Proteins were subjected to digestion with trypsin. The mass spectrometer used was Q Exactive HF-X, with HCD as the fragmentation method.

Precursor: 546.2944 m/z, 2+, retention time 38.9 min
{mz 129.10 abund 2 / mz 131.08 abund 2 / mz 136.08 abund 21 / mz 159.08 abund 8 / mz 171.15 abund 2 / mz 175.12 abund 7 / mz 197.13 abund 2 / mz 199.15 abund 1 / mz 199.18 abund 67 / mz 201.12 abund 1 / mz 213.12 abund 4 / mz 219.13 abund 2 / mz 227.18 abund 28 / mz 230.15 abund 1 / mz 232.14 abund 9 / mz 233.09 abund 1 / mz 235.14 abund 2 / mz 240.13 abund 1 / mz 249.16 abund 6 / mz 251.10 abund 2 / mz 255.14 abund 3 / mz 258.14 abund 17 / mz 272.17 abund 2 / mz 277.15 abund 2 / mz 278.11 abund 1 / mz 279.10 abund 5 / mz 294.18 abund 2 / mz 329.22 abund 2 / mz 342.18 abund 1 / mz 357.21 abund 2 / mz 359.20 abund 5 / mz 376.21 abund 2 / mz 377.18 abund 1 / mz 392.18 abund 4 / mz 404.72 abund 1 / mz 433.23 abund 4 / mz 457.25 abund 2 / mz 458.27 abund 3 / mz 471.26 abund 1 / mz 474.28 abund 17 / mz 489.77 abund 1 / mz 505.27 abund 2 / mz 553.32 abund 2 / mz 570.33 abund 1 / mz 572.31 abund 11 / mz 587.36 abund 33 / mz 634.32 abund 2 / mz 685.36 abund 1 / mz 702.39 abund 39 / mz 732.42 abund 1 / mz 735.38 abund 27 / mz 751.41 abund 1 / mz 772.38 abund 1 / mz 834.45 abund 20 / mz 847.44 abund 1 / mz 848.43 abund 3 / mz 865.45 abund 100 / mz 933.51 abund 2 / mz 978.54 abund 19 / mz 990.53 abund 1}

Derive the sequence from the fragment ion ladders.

The precursor at m/z 546.2944, charge 2+, has a neutral mass of 1090.574 Da.

Take water plus a proton (19.018) as the start and read the y series from the C-terminus:
y1 175.12: +156.10 = R
y2 272.17: +97.05 = P
y3 359.20: +87.03 = S
y4 458.27: +99.07 = V
y5 572.31: +114.04 = N
y6 735.38: +163.07 = Y
y7 834.45: +99.07 = V
y8 933.51: +99.06 = V
y9 990.53: +57.02 = G
From the end of the y ladder to the whole peptide (MH+): 101.05 = T

The b series goes from the N-terminus, and its starting value is a proton (1.007):
b2 159.08: +158.07 = a gap, perhaps A + S, or G + T
b3 258.14: +99.06 = V
b4 357.21: +99.07 = V
b6 634.32: +277.11 = a gap, perhaps N + Y

With a calculated mass of 1090.577 Da, TGVVYNVSPR is the matched peptide.

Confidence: very high, 99%
Marked peaks: 175.12 = y1; 272.17 = y2; 359.20 = y3; 458.27 = y4; 572.31 = y5; 735.38 = y6; 834.45 = y7; 933.51 = y8; 990.53 = y9; 159.08 = b2; 258.14 = b3; 357.21 = b4; 634.32 = b6; 255.14 = y2-NH3; 342.18 = y3-NH3; 240.13 = b3-H2O; 131.08 = a2; 230.15 = a3; 329.22 = a4; 377.18 = int. VYN; 136.08 = immonium Y